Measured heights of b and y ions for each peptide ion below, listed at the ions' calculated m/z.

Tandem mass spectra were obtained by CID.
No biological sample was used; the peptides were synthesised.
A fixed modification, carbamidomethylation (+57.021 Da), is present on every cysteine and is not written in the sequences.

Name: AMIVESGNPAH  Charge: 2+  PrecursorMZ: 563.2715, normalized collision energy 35
203.08	20	b2
227.11	1	y2
291.64	1	y6++
316.17	41	b3
324.17	37	y3
356.16	1	y7++
405.69	3	y8++
415.24	33	b4
438.21	16	y4
462.23	51	y9++
495.23	57	y5
527.75	3	y10++
544.28	37	b5
582.26	69	y6
631.31	28	b6
688.33	10	b7
711.31	100	y7
802.38	32	b8
810.37	88	y8
899.43	1	b9
923.46	30	y9
970.47	4	b10

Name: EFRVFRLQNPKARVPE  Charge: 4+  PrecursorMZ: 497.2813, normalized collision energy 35
148.06	1	y1
217.11	1	b3++
233.81	1	y6+++
245.11	15	y2
266.16	1	y7+++
277.12	1	b2
279.16	1	b6+++
286.16	1	y5++
304.18	1	y8+++
316.85	1	b7+++
340.18	1	b5++
344.18	2	y3
350.21	2	y6++
359.54	1	b8+++
384.56	4	y10+++
398.74	36	y7++
418.23	7	b6++
429.90	4	b10+++
433.22	8	b3
436.59	6	y11+++
455.76	5	y8++
496.28	1	b12+++
500.28	2	y4
518.64	13	y13+++
519.79	4	y9++
532.29	5	b4
538.80	15	b8++
548.31	20	b13+++
571.32	100	y5
581.34	5	b14+++
595.83	67	b9++
613.69	4	b15+++
619.69	6	y15+++
644.35	9	b10++
654.38	2	y11++
679.36	3	b5
699.41	11	y6
708.40	6	b11++
727.91	1	y12++
743.92	1	b12++
777.45	1	y13++
796.47	3	y7
835.46	1	b6
855.50	1	y14++
871.50	1	b14++
910.51	1	y8
948.54	1	b7
1038.57	1	y9
1076.60	1	b8

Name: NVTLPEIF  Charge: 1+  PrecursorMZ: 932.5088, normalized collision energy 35
279.17	2	y2
315.17	1	b3
408.21	1	y3
428.25	3	b4
505.27	100	y4
525.30	1	b5
618.35	7	y5
654.35	4	b6
719.40	13	y6
767.43	64	b7
818.47	1	y7

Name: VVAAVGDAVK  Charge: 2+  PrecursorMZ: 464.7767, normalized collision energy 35
147.11	2	y1
199.14	45	b2
245.14	1	y5++
246.18	1	y2
270.18	14	b3
294.67	1	y6++
317.22	1	y3
330.19	1	y7++
341.22	21	b4
365.71	5	y8++
415.24	3	y9++
432.25	4	y4
440.29	27	b5
489.27	46	y5
497.31	2	b6
588.34	30	y6
612.34	1	b7
659.37	23	y7
683.37	2	b8
730.41	100	y8
782.44	7	b9
829.48	3	y9

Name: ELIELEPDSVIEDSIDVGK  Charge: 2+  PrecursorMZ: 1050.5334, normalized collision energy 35
303.20	1	y3
356.22	3	b3
418.23	2	y4
485.26	7	b4
488.25	1	y9++
531.31	1	y5
581.30	1	y11++
598.34	5	b5
618.35	4	y6
687.34	2	y13++
727.39	20	b6
733.37	4	y7
808.41	2	y15++
824.44	1	b7
862.42	10	y8
872.93	7	y16++
929.47	5	y17++
939.47	1	b8
975.50	13	y9
986.01	1	y18++
1026.50	2	b9
1074.57	2	y10
1125.57	5	b10
1161.60	3	y11
1238.65	4	b11
1276.63	2	y12
1367.69	2	b12
1373.68	100	y13
1482.72	2	b13
1502.72	25	y14
1569.75	1	b14
1615.81	5	y15
1744.85	2	y16
1797.86	2	b16
1857.93	1	y17
1896.93	7	b17
1953.95	1	b18